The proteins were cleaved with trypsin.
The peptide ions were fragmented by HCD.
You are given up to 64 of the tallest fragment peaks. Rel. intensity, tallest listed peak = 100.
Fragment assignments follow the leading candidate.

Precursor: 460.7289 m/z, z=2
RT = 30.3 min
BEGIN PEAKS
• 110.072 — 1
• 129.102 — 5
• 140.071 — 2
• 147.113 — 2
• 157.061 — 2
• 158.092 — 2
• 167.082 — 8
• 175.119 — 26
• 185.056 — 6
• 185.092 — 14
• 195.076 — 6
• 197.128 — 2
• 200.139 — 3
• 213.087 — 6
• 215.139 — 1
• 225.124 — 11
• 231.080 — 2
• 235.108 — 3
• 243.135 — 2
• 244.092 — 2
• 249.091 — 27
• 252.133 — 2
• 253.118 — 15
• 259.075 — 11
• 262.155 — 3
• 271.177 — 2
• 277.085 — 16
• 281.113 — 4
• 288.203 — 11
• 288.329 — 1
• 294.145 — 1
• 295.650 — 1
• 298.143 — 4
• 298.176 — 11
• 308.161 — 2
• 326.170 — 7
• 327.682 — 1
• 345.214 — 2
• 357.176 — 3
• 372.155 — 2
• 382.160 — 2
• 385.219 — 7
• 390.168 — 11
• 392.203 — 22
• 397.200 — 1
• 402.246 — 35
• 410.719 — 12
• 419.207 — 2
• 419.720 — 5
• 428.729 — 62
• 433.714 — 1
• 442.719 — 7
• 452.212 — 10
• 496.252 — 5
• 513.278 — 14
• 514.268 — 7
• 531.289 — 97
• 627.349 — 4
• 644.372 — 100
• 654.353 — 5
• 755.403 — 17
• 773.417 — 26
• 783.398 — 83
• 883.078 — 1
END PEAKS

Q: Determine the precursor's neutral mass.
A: The expression (m/z − 1.00728) × 2 evaluates to 919.443 Da.

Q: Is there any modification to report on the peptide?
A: Yes. Modification entry: oxidation on M1.

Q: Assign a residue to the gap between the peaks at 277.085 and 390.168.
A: The gap amounts to 113.083; the matching residue is leucine or isoleucine (L/I) at residue mass 113.084.

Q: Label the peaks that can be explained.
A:
175.119	y1 +R
288.203	y2 +I
402.246	y3 +N
531.289	y4 +E
644.372	y5 +L
773.417	y6 +E
277.085	b2 +M(ox)E
390.168	b3 +L
158.092	y1-NH3
271.177	y2-NH3
385.219	y3-NH3
513.278	y4-H2O
627.349	y5-NH3
755.403	y6-H2O
213.087	b2-CH4SO
259.075	b2-H2O
326.170	b3-CH4SO
372.155	b3-H2O
249.091	a2
428.729	parent-CH4SO^2
452.212	parent-NH3^2
215.139	EL-CO internal
225.124	EL-H2O internal
243.135	EL internal
244.092	EN internal
357.176	LEN internal

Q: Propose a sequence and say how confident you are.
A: M(ox)ELENIR (very high)

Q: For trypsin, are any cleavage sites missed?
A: It has none.